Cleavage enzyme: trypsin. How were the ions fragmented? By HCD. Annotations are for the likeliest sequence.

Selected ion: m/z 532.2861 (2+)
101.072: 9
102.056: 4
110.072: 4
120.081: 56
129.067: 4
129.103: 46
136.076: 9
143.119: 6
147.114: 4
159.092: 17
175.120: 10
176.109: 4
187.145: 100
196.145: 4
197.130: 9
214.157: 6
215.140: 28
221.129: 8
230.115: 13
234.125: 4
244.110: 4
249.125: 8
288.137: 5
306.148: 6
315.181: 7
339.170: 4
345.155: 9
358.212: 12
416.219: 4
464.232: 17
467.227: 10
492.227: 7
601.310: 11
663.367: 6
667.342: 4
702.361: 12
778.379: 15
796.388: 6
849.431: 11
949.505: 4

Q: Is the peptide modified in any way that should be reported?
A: No, there is none to report.

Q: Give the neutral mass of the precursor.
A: Subtract 1.00728 from the m/z and multiply the result by 2: 1062.558 Da.

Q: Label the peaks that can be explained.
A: 230.115 is y(2) +PN, 358.212 is y(3) +K, 601.310 is y(5) +GW, 702.361 is y(6) +T, 849.431 is y(7) +F, 215.140 is b(2) +TL, 197.130 is b(2)-H2O, 187.145 is a(2), 221.129 is internal-FT-CO, 244.110 is internal-GW, 249.125 is internal-FT, 288.137 is internal-FTG-H2O, 306.148 is internal-FTG, 315.181 is internal-WK, 345.155 is internal-TGW, 492.227 is internal-FTGW, 120.081 is immonium F, 159.092 is immonium W

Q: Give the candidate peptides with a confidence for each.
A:
  TLFTGWKPN 0.99

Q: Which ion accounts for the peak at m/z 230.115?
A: Ion y(2) is the peak at m/z 230.115: the last 2 residues (PN), charge 1+.